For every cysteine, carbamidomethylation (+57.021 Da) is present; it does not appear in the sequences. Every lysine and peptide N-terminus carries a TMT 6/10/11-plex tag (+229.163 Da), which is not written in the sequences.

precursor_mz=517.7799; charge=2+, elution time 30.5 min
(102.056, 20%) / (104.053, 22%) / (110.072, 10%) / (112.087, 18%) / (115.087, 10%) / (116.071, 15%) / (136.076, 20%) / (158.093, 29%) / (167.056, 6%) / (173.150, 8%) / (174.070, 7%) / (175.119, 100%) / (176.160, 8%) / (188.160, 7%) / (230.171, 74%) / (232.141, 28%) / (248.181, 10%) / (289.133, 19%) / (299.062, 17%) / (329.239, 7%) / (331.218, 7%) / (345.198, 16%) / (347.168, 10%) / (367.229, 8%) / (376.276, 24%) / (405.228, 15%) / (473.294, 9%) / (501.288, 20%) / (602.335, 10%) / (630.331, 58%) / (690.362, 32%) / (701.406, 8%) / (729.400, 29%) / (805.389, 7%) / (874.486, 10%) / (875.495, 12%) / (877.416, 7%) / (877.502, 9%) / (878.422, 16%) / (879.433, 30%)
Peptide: DGVEVMR
Certainty: 0.95
Elemental formula: C40[13C]4H76N11[15N]O14S
Share of listed intensity explained: 62%
Bonds covered: 5 of 6
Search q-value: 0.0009
What each peak is:
- imm. E, 102.056
- imm. M, 104.053
- imm. R-NH3, 112.087
- y1-NH3+, 158.093
- y1+, 175.119
- whole tag, 230.171
- y2-NH3+, 289.133
- b1+, 345.198
- y3+, 405.228
- a3+, 473.294
- b3+, 501.288
- a4+, 602.335
- b4+, 630.331
- y6+, 690.362
- a5+, 701.406
- b5+, 729.400

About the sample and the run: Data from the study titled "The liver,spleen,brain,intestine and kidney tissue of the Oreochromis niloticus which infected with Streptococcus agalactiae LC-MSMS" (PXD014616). Organism of origin: Oreochromis niloticus niloticus. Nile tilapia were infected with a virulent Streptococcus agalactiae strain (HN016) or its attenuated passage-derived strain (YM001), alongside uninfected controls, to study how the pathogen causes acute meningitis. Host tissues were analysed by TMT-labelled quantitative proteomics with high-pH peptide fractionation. Digested with trypsin. Instrument = Q Exactive; fragmentation = HCD.